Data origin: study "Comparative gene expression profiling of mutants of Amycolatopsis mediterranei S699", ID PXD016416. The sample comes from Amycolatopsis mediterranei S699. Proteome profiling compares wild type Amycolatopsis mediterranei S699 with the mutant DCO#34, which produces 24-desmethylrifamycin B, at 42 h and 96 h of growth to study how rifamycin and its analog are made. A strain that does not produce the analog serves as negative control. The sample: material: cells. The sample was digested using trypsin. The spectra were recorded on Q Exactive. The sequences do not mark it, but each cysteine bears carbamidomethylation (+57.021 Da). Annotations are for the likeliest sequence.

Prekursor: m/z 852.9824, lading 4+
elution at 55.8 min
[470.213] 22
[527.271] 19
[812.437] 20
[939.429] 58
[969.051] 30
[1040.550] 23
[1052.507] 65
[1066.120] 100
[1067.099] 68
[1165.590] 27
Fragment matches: 812.437 (y8), 969.051 (y19^2+), 1066.120 (y21^2+), 939.429 (b8), 470.213 (b8^2+), 1052.507 (b9), 1165.590 (b10)
Putative IDs:
- HVTEWTNALLLPPPPHVLQILGVAGQNPAVAR [60%]
- something else [40%]